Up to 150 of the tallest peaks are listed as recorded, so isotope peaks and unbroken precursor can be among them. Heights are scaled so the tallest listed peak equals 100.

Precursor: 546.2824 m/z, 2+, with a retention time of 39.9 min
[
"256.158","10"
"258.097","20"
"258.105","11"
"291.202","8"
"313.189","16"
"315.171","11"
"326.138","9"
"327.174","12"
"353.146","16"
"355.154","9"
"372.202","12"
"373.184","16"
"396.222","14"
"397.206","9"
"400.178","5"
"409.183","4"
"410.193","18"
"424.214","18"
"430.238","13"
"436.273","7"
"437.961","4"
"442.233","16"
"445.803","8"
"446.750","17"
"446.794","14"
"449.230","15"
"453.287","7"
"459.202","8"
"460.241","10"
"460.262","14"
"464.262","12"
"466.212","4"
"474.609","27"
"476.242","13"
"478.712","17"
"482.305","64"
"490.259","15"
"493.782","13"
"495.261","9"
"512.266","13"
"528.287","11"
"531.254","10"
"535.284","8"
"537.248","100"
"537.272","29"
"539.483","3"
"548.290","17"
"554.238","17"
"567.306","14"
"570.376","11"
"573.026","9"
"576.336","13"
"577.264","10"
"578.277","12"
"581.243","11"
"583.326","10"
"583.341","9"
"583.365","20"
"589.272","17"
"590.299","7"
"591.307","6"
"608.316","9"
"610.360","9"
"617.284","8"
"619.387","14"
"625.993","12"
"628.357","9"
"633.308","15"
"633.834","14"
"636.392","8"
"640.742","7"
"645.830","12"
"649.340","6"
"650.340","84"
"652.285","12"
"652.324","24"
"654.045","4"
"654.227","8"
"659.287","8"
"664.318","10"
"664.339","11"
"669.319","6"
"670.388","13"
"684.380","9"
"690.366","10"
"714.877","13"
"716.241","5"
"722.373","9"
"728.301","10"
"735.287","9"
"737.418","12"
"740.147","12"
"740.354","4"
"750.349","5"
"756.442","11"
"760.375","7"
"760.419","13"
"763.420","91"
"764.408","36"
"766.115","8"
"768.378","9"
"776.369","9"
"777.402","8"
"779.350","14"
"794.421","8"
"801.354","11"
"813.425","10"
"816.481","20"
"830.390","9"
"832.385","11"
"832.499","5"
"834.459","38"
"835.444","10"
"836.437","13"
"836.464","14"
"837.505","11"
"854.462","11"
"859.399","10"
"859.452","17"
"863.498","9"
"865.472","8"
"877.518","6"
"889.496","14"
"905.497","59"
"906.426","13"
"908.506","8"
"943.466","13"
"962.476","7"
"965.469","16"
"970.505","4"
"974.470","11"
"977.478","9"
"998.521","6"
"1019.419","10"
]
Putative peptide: GEAALLAGMMK (99%)
Mods: none
Monoisotopic mass: 1090.5515 Da
Precursor mass error: -1.1 ppm
Matched intensity: 25%
Backbone bonds with an ion: 6 of 10
Species: Caulobacter vibrioides
Peptide ends: one end was not made by the enzyme
Stretches of unproven order: G1-E2, G8-K11
Explained peaks: {"258.105": "b3+", "424.214": "b5-H2O+", "442.233": "b5+", "466.212": "y4+", "537.248": "y5+", "537.272": "precursor-H2O++", "633.308": "y6-NH3+", "650.340": "y6+", "763.420": "y7+", "834.459": "y8+", "905.497": "y9+"}

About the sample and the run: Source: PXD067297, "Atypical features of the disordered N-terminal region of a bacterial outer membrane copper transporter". The sample was obtained from Caulobacter vibrioides NA1000. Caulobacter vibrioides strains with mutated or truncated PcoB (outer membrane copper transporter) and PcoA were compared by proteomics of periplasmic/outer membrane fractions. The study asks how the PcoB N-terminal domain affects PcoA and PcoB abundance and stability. Proteins were proteolysed with trypsin. MS instrument: timsTOF Pro.